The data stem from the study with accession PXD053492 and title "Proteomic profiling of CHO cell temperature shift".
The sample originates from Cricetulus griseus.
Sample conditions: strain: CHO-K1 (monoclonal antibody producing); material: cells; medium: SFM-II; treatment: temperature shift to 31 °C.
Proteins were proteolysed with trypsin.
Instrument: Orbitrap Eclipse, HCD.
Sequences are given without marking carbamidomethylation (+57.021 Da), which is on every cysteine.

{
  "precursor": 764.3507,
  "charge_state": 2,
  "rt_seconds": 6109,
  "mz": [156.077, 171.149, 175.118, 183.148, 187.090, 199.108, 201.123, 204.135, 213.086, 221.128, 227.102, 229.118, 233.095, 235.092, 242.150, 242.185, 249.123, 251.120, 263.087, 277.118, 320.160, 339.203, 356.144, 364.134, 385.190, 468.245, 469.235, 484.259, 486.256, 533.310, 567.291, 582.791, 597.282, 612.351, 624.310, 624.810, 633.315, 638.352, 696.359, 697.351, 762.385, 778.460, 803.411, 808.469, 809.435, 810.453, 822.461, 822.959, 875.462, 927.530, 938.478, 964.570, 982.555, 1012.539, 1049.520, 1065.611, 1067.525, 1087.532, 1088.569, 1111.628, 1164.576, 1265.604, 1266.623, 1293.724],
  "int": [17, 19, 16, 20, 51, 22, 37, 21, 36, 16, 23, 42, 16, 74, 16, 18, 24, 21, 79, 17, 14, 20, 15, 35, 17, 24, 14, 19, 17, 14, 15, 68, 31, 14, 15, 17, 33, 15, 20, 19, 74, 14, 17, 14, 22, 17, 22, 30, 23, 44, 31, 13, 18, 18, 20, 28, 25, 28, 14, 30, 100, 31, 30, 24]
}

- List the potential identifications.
  MMTPEELVETYGK
Confidence: 0.99
Not ruled out: nothing close

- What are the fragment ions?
  y2 +GK	204.135
y4 +TY	468.245
y5 +E	597.282
y6 +V	696.359
y7 +L	809.435
y8 +E	938.478
y9 +E	1067.525
y10 +P	1164.576
y10 2+	582.791
y11 +T	1265.604
y11 2+	633.315
b2 +MM	263.087
b3 +T	364.134
y9-H2O	1049.520
y11-H2O 2+	624.310
y11-NH3 2+	624.810
a2	235.092
internal PEE	356.144

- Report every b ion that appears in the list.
  b2 and b3.